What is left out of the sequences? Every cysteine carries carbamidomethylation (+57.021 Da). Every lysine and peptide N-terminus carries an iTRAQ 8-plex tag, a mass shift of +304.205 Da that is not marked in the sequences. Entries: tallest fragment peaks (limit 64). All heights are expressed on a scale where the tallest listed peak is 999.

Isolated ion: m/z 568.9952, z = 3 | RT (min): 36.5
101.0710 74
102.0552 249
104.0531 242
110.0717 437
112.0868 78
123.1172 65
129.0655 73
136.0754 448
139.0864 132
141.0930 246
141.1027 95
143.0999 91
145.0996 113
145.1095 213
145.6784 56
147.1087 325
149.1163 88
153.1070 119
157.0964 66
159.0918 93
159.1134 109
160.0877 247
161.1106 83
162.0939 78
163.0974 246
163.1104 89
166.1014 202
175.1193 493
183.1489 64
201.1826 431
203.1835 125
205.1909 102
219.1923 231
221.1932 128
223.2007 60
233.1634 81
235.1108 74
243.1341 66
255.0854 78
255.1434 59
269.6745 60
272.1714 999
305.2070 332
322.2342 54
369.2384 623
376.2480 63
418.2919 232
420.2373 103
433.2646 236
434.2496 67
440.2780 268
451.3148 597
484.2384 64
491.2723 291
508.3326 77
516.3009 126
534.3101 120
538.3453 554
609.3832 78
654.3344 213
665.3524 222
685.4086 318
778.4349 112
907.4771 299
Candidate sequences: {"QTMLEIFSK": 0.99}
PTMs: only the fixed ones
Elemental formula: C63[13C]14H129N17[15N]2O21S
Monoisotopic mass: 1703.9742 Da
Explained intensity: 28%
Backbone bonds with an ion: 8 of 8
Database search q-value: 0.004
Taxon: Microcystis aeruginosa
Observed mass: 1703.964 Da
Stretches of unproven order: none
Labelled peaks: 101.0710 -> immonium Q, 102.0552 -> immonium E, 104.0531 -> immonium M, 269.6745 -> y2++, 305.2070 -> cleaved tag, 433.2646 -> b1, 451.3148 -> y1, 516.3009 -> b2-H2O, 534.3101 -> b2, 538.3453 -> y2, 665.3524 -> b3, 685.4086 -> y3, 778.4349 -> b4, 907.4771 -> b5

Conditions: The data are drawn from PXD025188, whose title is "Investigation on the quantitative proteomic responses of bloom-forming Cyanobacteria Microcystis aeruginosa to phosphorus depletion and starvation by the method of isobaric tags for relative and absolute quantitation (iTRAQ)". Biological source: Microcystis aeruginosa. Experimental condition: strain: FACHB-905; material: cells; medium: BG-11 with varied phosphorus; time: 7 days; mixed conditions: phosphorus 5.4 mg/L (2 replicates), 0.054 mg/L (3 replicates), 0 mg/L (3 replicates); fraction: SCX fraction 10. Proteins were digested with trypsin. Recorded with HCD fragmentation (instrument: Q Exactive HF).